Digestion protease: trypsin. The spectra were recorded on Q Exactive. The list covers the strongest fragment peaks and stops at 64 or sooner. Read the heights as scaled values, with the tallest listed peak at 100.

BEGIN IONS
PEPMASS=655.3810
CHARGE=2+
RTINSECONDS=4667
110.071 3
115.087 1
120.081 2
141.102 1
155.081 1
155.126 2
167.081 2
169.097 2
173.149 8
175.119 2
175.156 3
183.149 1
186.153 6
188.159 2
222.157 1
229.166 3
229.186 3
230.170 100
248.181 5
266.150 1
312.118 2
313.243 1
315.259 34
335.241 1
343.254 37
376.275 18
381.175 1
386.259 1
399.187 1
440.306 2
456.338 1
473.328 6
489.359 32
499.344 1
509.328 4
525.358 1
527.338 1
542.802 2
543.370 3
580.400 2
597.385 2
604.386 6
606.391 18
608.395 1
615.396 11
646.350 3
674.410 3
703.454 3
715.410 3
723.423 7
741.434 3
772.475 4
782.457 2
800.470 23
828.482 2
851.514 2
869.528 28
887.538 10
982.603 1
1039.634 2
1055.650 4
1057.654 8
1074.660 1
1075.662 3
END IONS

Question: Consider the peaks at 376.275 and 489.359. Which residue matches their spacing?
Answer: The gap comes to 113.084. The residue that fits is leucine or isoleucine (L/I), residue mass 113.084.

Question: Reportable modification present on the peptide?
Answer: Yes. Reportable: a TMT 6/10/11-plex tag on the N-terminus, phosphorylation on S3 and a TMT 6/10/11-plex tag on K7.

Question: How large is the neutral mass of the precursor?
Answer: 1308.747 Da, from (m/z − 1.00728) × 2.

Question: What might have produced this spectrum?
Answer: (+229.16)-LPS(+79.97)VDLK(+229.16)
Probability correct: 99%

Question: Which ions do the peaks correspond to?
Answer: cleaved tag 230.17, a1 315.26, b1 343.25, y1 376.28, b2 440.31, y2 489.36, b3-H3PO4 509.33, y3 604.39, prec-H3PO4(2+) 606.39, b4-H3PO4 608.40, y4 703.45, b5-H3PO4 723.42, y5-H3PO4 772.48, y6-H3PO4 869.53

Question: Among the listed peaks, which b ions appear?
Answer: b1 and b2.

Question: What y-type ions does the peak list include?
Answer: y1, y2, y3 and y4.